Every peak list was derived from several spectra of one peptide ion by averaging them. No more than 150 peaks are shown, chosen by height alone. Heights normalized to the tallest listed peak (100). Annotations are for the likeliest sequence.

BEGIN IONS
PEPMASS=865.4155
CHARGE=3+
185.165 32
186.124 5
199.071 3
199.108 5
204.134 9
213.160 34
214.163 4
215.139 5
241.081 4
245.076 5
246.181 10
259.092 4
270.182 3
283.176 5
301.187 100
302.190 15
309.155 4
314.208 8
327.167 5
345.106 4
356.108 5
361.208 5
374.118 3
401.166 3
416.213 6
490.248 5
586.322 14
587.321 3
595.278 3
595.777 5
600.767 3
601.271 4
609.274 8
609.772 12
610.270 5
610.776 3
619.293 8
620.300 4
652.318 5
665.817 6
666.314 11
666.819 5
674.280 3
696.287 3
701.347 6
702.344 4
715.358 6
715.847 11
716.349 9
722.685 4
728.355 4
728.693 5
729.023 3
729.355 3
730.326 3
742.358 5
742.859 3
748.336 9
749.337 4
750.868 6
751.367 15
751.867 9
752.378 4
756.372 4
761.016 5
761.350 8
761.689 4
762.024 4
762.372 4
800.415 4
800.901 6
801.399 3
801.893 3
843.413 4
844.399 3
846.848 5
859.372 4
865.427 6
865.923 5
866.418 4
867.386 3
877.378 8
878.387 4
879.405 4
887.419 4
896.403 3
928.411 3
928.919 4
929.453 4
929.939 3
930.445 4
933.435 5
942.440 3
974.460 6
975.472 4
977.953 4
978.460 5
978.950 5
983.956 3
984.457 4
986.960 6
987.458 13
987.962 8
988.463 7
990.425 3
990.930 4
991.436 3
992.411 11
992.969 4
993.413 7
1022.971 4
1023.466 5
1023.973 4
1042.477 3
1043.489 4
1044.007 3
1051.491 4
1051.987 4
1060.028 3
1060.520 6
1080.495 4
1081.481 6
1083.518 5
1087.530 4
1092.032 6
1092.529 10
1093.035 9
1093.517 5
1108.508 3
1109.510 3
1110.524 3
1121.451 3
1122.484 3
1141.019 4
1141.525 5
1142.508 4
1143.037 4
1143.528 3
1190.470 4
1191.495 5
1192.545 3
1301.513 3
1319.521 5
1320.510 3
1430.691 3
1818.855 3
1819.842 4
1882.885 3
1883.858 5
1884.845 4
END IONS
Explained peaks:
204.134 → y2
301.187 → y3
416.213 → y4
586.322 → y6
701.347 → y7
887.419 → y8
974.460 → y9
1087.530 → y10
928.411 → y16 2+
977.953 → y17 2+
1141.019 → y20 2+
761.016 → y20 3+
213.160 → b2
314.208 → b3
186.124 → y2-H2O
283.176 → y3-H2O
879.405 → y16-H3PO4 2+
896.403 → y16-CH4SO 2+
992.969 → y18-H3PO4 2+
1092.032 → y20-H3PO4 2+
185.165 → a2
865.427 → parent 3+
199.108 → TP internal
215.139 → LT internal
309.155 → PTQ-H2O internal
327.167 → PTQ internal
401.166 → DGLD internal
214.163 → b2 isotope
302.190 → y3 isotope
587.321 → y6 isotope
702.344 → y7 isotope
761.350 → y20 3+ isotope
761.689 → y20 3+ 2nd isotope
762.024 → y20 3+ 3rd isotope
928.919 → y16 2+ isotope
975.472 → y9 isotope
978.460 → y17 2+ isotope
978.950 → y17 2+ 2nd isotope
1092.529 → y20-H3PO4 2+ isotope
1093.035 → y20-H3PO4 2+ 2nd isotope
1141.525 → y20 2+ isotope
Proposed sequence: VLTPTQVM(+15.99)NRPSS(+79.97)ISWDGLDPGK, uncertain; alternatively VLTPTQVM(+15.99)NRPS(+79.97)SISWDGLDPGK, outside chance
Organism: Mus musculus

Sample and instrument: Organism(s): Mus musculus. The method of fragmentation was HCD.